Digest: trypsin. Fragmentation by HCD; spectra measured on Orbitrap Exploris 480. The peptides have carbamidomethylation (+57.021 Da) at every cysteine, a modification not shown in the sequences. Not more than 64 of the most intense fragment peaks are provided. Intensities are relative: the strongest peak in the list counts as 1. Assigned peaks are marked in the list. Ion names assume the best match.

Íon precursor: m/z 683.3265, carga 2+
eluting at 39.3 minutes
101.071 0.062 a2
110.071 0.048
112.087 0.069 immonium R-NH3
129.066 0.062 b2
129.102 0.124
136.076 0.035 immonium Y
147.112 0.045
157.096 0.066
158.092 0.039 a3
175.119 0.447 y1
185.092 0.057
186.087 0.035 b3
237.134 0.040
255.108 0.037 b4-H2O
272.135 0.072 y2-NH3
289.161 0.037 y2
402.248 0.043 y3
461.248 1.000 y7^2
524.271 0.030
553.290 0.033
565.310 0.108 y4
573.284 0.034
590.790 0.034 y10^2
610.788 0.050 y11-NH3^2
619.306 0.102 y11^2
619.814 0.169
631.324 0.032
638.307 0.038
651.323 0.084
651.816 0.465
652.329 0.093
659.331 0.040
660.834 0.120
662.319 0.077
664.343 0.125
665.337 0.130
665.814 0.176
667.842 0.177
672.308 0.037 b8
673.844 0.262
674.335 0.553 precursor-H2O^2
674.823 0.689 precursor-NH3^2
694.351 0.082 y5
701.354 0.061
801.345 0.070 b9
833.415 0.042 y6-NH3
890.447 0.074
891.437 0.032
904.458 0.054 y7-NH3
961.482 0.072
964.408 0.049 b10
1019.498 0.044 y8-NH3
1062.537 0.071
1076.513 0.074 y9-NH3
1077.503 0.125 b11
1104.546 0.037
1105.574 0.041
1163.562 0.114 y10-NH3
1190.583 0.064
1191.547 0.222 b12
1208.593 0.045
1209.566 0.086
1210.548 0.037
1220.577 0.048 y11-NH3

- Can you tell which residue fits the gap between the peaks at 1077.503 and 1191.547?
  A difference of 114.044 is observed; it matches asparagine (N), residue mass 114.043.

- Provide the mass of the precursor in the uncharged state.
  Applying (m/z − 1.00728) × 2 yields 1364.638 Da.

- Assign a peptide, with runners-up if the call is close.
  1. GAGSGDAREYLNR, confident, 99%

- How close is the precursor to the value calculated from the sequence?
  That is an error of -3.5 ppm, since the calculated m/z is 683.3289.

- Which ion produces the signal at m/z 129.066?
  The peak at m/z 129.066 is assigned to b2, which represents the first 2 residues (GA), charge 1+.

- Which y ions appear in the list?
  y1, y2, y3, y4, y5, y7, y10 and y11.

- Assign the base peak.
  The identity of the m/z 461.248 peak is y7^2: the last 7 residues (AREYLNR), charge 2+.